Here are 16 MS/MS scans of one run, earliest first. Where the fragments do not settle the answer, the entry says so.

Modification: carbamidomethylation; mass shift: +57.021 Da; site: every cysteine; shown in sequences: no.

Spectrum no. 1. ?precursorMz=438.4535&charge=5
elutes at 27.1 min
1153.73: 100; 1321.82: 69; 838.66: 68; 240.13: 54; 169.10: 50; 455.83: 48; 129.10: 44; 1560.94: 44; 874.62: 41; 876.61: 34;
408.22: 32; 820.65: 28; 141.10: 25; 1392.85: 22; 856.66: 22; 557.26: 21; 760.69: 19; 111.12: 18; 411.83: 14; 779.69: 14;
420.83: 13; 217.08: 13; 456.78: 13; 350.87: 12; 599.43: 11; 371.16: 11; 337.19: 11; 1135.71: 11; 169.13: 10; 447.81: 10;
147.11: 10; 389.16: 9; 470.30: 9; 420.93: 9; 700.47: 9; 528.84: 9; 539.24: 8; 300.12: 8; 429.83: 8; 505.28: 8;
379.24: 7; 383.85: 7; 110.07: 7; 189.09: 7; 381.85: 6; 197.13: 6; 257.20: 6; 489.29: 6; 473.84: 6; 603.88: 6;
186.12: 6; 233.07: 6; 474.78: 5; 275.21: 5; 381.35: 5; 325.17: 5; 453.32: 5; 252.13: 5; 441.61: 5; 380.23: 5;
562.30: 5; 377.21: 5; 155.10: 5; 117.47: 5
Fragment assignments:
147.11  y1
275.21  y2
599.43  y5
700.47  y6
528.84  y9(2+)
1153.73  y10
1321.82  y12
1392.85  y13
1560.94  y15
217.08  b2
389.16  b4
557.26  b6
129.10  y1-18
257.20  y2-18
470.30  y8-18(2+)
1135.71  y10-18
603.88  y11-18(2+)
300.12  b3-18
371.16  b4-18
539.24  b6-18
189.09  a2
240.13  int. APA
337.19  int. PAAP
408.22  int. PAAPA
453.32  int. PVKK
505.28  int. PAAPAP
Candidate sequences:
1) SETAPAAPAAPAPVEKTPVKKK: 0.99
Intensity explained: 49%; Bonds covered: 12 of 21; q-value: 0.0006; Protein match: Histone H1.3 (H1-3, P43277); Taxon: Mus musculus

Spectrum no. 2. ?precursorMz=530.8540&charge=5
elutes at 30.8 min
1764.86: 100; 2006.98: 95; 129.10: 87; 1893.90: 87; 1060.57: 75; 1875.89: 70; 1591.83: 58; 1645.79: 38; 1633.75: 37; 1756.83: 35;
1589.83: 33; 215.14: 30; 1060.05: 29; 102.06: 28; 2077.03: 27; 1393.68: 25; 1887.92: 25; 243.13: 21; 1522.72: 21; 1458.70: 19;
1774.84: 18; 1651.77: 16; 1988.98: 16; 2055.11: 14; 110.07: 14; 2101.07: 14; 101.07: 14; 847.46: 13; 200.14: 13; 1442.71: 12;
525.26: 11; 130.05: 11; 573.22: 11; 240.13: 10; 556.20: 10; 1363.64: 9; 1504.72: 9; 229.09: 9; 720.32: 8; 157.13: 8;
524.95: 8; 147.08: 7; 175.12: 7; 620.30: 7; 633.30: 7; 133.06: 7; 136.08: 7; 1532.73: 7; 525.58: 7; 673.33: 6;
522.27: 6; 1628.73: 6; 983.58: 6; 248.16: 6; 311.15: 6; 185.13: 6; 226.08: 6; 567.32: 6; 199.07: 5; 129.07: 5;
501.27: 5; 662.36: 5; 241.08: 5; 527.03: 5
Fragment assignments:
248.16  y2
847.46  y7
525.26  y9(2+)
633.30  y11(2+)
1393.68  y12
1522.72  y13
1651.77  y14
1764.86  y15
1893.90  y16
2006.98  y17
573.22  b6
102.06  y1-18
1504.72  y13-18
1633.75  y14-18
1875.89  y16-18
1988.98  y17-18
226.08  b3-17
556.20  b6-17
157.13  int. AL-28
185.13  int. AL
215.14  int. LE-28
243.13  int. LE
101.07  imm(Q)
Candidate sequences:
1) GGQSNEALELEEKESSDEERGKKT: 0.90
Intensity explained: 49%; Bonds covered: 11 of 23; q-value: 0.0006; Protein match: Small integral membrane protein 24 (Smim24, Q0VG18); Taxon: Mus musculus

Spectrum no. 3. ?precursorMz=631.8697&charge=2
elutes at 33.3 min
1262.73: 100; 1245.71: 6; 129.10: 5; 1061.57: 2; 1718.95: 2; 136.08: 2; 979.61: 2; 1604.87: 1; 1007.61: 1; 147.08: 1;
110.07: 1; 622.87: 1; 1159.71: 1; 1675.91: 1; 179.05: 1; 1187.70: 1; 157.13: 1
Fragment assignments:
1187.70  b10
1061.57  y9-17
1007.61  b9-17
157.13  a2
1159.71  a10
622.87  precursor-18(2+)
1262.73  precursor
136.08  imm(Y)
Candidate sequences:
1) ALKRQGRTLYG: 0.60

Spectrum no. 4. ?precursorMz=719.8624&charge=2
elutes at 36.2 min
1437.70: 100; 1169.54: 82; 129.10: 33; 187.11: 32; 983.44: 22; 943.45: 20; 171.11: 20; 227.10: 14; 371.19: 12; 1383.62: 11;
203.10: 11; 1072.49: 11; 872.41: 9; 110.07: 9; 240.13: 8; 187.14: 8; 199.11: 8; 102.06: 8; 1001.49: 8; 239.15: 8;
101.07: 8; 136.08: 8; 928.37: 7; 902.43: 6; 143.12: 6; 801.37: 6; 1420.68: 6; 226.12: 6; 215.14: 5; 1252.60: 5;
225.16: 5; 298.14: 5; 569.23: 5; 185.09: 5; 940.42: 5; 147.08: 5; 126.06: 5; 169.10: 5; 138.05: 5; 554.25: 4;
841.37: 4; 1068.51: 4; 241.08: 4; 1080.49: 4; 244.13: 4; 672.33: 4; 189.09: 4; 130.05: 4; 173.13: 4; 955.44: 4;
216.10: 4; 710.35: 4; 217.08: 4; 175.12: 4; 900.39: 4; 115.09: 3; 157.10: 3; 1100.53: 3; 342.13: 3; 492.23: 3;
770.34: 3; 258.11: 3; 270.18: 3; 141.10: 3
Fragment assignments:
187.11  y2
672.33  y6
801.37  y7
872.41  y8
943.45  y9
1072.49  y10
1169.54  y11
171.11  b2
270.18  b3
1252.60  b12
169.10  y2-18
298.14  y3-18
143.12  a2
102.06  imm(E)
Candidate sequences:
1) VAVPEAAEERAEPA: 0.99
Intensity explained: 34%; Bonds covered: 8 of 13; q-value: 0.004; Protein match: Eukaryotic translation initiation factor 3 subunit B (Eif3b, Q8JZQ9); Taxon: Mus musculus

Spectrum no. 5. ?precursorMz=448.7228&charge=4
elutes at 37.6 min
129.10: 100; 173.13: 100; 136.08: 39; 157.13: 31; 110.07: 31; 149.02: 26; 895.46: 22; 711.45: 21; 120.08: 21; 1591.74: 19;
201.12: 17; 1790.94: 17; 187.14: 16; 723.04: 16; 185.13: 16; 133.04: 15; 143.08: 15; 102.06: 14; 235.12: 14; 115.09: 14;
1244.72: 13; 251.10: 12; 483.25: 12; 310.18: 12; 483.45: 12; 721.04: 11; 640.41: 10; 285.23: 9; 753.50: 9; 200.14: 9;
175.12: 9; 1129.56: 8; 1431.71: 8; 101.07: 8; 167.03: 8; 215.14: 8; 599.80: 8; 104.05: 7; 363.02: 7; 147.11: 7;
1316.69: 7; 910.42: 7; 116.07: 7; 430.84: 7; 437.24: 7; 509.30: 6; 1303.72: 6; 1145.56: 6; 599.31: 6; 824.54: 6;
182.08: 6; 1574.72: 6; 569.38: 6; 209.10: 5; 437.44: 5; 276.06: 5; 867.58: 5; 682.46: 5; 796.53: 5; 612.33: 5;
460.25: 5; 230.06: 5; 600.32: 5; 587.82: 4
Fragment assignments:
182.08  y1
310.18  y2
509.30  y4
587.82  y10(2+)
1316.69  y12
1431.71  y13
1591.74  y14
201.12  b2
1574.72  y14-17
173.13  a2
101.07  imm(Q)
102.06  imm(E)
110.07  imm(H)
133.04  imm(C(cam))
136.08  imm(Y)
Candidate sequences:
1) SLCDAAHAQTEVAKKY: 0.90
Intensity explained: 33%; Bonds covered: 7 of 15; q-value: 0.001

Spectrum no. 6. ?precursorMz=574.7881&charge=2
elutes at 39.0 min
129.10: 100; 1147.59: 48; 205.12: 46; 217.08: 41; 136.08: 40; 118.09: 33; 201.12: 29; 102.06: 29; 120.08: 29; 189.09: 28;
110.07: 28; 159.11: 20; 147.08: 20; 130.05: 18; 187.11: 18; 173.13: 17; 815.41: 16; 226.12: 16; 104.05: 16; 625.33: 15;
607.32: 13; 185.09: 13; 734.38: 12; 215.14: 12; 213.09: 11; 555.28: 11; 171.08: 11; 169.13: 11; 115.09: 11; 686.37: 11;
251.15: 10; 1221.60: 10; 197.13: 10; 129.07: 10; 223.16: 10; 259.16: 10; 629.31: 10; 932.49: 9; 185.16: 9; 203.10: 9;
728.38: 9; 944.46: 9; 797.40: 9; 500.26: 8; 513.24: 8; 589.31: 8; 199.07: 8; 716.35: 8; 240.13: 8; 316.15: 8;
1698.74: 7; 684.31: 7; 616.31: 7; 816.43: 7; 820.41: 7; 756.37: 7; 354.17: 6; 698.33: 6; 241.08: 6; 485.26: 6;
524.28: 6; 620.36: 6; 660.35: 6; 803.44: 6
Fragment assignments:
118.09  y1
205.12  y2
932.49  y8
217.08  b2
316.15  b3
686.37  b6
815.41  b7
944.46  b8
187.11  y2-18
199.07  b2-18
555.28  b5-18
797.40  b7-18
189.09  a2
102.06  imm(E)
Candidate sequences:
1) SEVKEIEESV: 0.98
Intensity explained: 28%; Bonds covered: 6 of 9; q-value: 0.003; Protein match: Keratin, type I cytoskeletal 20 (Krt20, Q9D312); Taxon: Mus musculus

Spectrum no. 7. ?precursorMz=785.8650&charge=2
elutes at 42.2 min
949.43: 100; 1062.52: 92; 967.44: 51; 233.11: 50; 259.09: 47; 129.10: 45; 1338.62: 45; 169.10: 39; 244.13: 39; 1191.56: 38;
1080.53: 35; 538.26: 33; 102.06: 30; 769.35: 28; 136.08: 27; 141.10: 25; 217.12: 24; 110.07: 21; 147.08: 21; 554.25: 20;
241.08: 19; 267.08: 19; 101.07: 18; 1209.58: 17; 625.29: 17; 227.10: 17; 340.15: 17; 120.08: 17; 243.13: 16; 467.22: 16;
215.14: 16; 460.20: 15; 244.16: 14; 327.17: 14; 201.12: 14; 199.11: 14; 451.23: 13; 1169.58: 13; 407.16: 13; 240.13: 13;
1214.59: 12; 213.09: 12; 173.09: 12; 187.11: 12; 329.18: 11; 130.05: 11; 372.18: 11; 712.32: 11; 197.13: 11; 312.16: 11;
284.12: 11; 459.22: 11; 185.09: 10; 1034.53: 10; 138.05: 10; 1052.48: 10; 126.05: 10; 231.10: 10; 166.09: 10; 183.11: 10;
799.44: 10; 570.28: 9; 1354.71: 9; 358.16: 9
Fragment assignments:
233.11  y2
169.10  b2
467.22  b6
538.26  b7
625.29  b8
712.32  b9
769.35  b10
967.44  b12
1080.53  b13
1209.58  b14
1338.62  b15
949.43  b12-18
1062.52  b13-18
1191.56  b14-18
141.10  a2
185.09  int. PS
197.13  int. TI-18
199.11  int. PT
215.14  int. TI
231.10  int. EE-28
241.08  int. EE-18
243.13  int. IE
259.09  int. EE
372.18  int. IEE
102.06  imm(E)
Candidate sequences:
1) APPSGGASSGPTIEEVD: 0.98
Intensity explained: 57%; Bonds covered: 10 of 16; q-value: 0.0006; Protein match: Heat shock cognate 71 kDa protein (Hspa8, P63017); Taxon: Mus musculus

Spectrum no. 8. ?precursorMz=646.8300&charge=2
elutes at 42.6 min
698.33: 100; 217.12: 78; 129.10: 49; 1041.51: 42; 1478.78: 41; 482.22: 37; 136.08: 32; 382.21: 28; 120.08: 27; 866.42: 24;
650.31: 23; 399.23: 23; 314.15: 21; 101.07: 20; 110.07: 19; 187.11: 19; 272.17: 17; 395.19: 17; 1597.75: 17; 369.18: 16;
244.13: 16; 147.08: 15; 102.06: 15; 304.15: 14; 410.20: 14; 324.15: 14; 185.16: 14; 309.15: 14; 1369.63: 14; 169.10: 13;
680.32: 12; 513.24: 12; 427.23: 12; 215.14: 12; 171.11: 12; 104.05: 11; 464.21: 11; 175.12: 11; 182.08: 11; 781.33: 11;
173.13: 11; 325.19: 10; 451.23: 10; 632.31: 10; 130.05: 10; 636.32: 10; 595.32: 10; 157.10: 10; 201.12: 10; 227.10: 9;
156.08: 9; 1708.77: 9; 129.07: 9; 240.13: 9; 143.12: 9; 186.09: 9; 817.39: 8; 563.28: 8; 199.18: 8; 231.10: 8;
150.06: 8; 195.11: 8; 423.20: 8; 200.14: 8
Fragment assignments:
217.12  y2
304.15  y3
698.33  y7
866.42  y9
129.07  b2
314.15  b4
427.23  b5
595.32  b7
102.06  y1-18
680.32  y7-18
410.20  b5-17
101.07  a2
399.23  a5
324.15  int. PPE
395.19  int. APPE
482.22  int. PPEAS
563.28  int. PAPPEA
Candidate sequences:
1) AGQGIPAPPEASPT: 0.90
Intensity explained: 38%; Bonds covered: 6 of 13; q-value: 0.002; Protein match: UV excision repair protein RAD23 homolog A (Rad23a, P54726); Taxon: Mus musculus

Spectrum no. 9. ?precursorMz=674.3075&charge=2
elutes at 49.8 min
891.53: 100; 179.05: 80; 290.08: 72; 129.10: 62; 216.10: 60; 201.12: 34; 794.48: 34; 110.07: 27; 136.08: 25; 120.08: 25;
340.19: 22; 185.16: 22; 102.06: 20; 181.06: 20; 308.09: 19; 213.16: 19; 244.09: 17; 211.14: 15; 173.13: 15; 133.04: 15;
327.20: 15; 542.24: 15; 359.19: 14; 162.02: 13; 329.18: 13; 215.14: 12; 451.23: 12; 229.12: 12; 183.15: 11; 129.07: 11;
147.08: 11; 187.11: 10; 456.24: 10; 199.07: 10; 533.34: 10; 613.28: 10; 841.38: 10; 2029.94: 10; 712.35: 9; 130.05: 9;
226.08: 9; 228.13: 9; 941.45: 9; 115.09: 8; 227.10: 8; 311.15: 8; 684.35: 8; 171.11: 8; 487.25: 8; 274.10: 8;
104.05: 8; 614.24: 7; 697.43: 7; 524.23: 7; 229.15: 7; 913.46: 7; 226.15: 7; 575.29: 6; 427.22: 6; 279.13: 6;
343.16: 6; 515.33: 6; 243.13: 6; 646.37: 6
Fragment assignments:
179.05  y1
308.09  y2
216.10  b2
329.18  b3
941.45  b9
290.08  y2-18
199.07  b2-17
913.46  a9
274.10  int. SDA
340.19  int. PLE
427.22  int. PLES
542.24  int. PLESD
613.28  int. PLESDA
102.06  imm(E)
133.04  imm(C(cam))
Candidate sequences:
1) SQLPLESDAVEC: 0.90
Intensity explained: 33%; Bonds covered: 5 of 11; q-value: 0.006; Protein match: Heterogeneous nuclear ribonucleoprotein K (Hnrnpk, P61979); Taxon: Mus musculus

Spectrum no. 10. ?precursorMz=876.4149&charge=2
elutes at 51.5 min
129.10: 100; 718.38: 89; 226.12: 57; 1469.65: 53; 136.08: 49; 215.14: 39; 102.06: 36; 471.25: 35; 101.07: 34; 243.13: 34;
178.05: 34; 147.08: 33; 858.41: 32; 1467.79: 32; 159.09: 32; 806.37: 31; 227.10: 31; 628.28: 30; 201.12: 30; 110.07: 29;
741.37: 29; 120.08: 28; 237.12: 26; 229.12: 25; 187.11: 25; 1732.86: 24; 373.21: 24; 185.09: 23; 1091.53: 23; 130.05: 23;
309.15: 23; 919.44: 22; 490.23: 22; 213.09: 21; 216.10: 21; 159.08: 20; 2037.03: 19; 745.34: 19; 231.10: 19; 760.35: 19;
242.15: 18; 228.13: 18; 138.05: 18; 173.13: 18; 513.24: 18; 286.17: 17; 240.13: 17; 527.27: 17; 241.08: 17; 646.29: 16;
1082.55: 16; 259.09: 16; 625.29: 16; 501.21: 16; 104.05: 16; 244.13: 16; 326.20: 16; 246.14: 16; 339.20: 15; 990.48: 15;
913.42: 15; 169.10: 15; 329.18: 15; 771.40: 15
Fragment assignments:
806.37  y6
919.44  y7
990.48  y8
1091.53  y9
243.13  b2
129.10  y1-18
215.14  a2
102.06  imm(E)
159.09  imm(W)
Candidate sequences:
1) LETSTETALTNEWEK: 0.65

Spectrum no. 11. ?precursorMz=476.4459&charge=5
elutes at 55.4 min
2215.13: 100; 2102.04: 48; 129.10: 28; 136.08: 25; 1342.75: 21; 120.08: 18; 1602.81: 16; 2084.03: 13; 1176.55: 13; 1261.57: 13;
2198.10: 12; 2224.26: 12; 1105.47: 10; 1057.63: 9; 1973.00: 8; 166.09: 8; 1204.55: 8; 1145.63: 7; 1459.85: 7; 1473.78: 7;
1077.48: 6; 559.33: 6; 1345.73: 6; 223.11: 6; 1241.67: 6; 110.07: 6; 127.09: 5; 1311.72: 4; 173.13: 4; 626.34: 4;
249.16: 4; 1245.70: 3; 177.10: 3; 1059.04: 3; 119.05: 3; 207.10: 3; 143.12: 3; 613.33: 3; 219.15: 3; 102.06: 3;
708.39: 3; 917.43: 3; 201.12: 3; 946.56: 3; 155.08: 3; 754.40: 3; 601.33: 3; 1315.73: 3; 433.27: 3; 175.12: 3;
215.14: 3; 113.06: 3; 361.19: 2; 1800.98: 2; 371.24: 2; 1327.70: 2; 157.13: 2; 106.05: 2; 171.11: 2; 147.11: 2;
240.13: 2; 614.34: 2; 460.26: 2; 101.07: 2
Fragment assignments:
215.14  y2
1473.78  y11
1602.81  y12
1973.00  y15
2102.04  y16
2215.13  y17
2084.03  y16-18
2198.10  y17-17
249.16  a2
102.06  imm(E)
110.07  imm(H)
136.08  imm(Y)
Candidate sequences:
1) YLERVDEMHRRKYARCPV: 0.90
Intensity explained: 46%; Bonds covered: 6 of 17; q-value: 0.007; Protein match: Hydroxymethylglutaryl-CoA synthase, mitochondrial (Hmgcs2, P54869); Taxon: Mus musculus

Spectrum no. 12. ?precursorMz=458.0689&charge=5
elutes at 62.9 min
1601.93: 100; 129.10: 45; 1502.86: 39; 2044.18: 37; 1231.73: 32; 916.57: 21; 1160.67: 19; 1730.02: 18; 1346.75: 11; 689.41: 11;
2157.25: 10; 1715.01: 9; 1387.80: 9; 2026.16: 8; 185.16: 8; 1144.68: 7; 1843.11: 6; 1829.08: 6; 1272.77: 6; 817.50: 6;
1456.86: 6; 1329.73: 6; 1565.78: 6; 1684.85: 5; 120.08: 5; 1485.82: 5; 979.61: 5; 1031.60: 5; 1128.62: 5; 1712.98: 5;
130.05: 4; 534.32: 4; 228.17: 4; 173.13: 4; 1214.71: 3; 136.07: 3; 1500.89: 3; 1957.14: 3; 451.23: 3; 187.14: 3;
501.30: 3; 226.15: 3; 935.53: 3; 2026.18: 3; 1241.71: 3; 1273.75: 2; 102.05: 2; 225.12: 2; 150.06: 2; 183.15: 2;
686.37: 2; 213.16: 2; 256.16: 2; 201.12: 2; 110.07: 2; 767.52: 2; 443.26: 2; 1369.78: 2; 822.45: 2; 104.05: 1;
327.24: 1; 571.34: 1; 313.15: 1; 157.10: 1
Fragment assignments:
150.06  y1
689.41  y6
817.50  y7
916.57  y8
1031.60  y9
1144.68  y10
1272.77  y11
1387.80  y12
1500.89  y13
1601.93  y14
1715.01  y15
1843.11  y16
1957.14  y17
2044.18  y18
2157.25  y19
130.05  b1
1369.78  y12-18
2026.18  y18-18
225.12  b2-18
102.05  a1
173.13  int. LS-28
201.12  int. LS
228.17  int. VK
443.26  int. LSNK
104.05  imm(M)
Candidate sequences:
1) (ac)-SLSNKLTLDKLDVKGKRVVM: 0.99
Intensity explained: 48%; Bonds covered: 15 of 19; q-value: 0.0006; Protein match: Phosphoglycerate kinase 1 (Pgk1, P09411); Taxon: Mus musculus

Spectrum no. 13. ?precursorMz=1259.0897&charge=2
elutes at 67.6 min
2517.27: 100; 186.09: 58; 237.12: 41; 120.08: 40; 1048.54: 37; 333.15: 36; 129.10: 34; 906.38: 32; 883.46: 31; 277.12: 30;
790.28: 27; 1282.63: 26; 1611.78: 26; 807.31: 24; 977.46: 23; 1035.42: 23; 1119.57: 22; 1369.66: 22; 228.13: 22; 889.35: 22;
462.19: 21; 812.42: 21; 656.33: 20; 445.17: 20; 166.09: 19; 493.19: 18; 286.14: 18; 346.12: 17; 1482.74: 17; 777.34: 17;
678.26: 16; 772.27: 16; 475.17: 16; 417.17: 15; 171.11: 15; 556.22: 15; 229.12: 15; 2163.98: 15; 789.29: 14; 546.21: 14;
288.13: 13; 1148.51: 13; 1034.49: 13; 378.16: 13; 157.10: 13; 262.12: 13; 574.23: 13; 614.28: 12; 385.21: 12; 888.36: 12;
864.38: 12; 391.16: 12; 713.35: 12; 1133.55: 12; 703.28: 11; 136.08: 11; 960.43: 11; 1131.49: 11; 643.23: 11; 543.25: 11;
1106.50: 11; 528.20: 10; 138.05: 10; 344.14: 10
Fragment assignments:
166.09  y1
237.12  y2
1048.54  y10
1119.57  y11
1282.63  y12
1369.66  y13
1482.74  y14
1611.78  y15
186.09  b2
333.15  b3
462.19  b4
678.26  b6
807.31  b7
906.38  b8
1035.42  b9
1148.51  b10
445.17  b4-17
546.21  b5-17
789.29  b7-18
790.28  b7-17
888.36  b8-18
889.35  b8-17
2163.98  b20-18
129.10  int. GV-28
157.10  int. GV
171.11  int. LG
228.13  int. GVA
229.12  int. EV
262.12  int. NF
277.12  int. FE
286.14  int. DLG
344.14  int. DEV
346.12  int. ETD
378.16  int. FET
385.21  int. DLGV
391.16  int. NFE
493.19  int. FETD
120.08  imm(F)
136.08  imm(Y)
Candidate sequences:
1) ANFETDEVELSYAKNGQDLGVAF: 0.99
Intensity explained: 65%; Bonds covered: 13 of 22; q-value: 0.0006; Protein match: Heterogeneous nuclear ribonucleoprotein U (Hnrnpu, Q8VEK3); Taxon: Mus musculus

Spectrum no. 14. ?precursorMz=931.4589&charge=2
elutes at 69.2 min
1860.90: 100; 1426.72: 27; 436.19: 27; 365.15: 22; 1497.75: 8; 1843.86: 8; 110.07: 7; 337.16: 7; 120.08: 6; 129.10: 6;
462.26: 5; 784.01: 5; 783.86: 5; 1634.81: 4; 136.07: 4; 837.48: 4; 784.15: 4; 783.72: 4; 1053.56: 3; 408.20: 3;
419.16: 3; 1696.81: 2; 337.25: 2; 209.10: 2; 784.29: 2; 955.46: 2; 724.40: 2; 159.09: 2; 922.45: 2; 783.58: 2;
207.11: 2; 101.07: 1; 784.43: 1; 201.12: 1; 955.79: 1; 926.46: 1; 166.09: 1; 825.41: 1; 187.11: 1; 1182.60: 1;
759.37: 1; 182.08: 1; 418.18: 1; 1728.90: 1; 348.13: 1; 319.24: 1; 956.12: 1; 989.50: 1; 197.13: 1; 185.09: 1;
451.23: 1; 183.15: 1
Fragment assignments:
166.09  y1
724.40  y6
837.48  y7
1053.56  y9
1182.60  y10
1426.72  y12
1497.75  y13
1634.81  y14
365.15  b3
436.19  b4
1696.81  b15
348.13  b3-17
418.18  b4-18
419.16  b4-17
337.16  a3
408.20  a4
922.45  precursor-18(2+)
201.12  int. IS
209.10  int. HA
110.07  imm(H)
120.08  imm(F)
Candidate sequences:
1) (ac)-ANHAPFETDISTLTRF: 0.99
Intensity explained: 44%; Bonds covered: 8 of 15; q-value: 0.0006; Protein match: Fructose-1,6-bisphosphatase 1 (Fbp1, Q9QXD6); Taxon: Mus musculus

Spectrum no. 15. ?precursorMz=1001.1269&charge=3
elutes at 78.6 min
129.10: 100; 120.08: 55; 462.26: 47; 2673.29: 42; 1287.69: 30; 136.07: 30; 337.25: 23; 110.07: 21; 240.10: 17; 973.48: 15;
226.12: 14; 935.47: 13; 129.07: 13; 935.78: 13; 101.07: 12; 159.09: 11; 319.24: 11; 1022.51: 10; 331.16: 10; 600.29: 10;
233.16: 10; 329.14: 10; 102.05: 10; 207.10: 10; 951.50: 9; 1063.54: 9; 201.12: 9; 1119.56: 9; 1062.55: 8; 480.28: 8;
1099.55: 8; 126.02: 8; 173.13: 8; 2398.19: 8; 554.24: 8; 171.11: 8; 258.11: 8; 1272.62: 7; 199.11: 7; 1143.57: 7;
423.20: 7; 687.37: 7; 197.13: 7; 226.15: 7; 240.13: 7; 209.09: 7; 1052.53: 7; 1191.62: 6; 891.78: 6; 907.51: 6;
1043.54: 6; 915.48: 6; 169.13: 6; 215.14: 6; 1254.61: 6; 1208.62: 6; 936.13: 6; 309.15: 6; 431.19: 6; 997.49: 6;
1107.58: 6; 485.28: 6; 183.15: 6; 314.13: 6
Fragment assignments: -
Candidate sequences: unassigned

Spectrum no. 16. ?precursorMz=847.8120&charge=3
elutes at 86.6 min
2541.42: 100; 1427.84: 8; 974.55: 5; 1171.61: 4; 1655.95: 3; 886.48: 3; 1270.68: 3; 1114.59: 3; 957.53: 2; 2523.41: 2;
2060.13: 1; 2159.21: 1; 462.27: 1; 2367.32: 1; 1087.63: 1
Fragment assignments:
974.55  y9
1087.63  y10
1427.84  y14
1655.95  y16
2060.13  y20
2159.21  y21
886.48  b8
1114.59  b10
1171.61  b11
1270.68  b12
2367.32  b23
957.53  y9-17
2541.42  precursor
Candidate sequences:
1) (ac)-ALRVAAFDLDGVLALPSIAGAFRR: 0.90
Intensity explained: 98%; Bonds covered: 9 of 23; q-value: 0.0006; Protein match: Bifunctional epoxide hydrolase 2 (Ephx2, P34914); Taxon: Mus musculus

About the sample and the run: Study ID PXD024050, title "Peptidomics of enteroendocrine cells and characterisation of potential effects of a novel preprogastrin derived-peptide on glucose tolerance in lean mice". The material is from Mus musculus. Protease treatment was omitted before the peptides were measured. The data come from Q Exactive.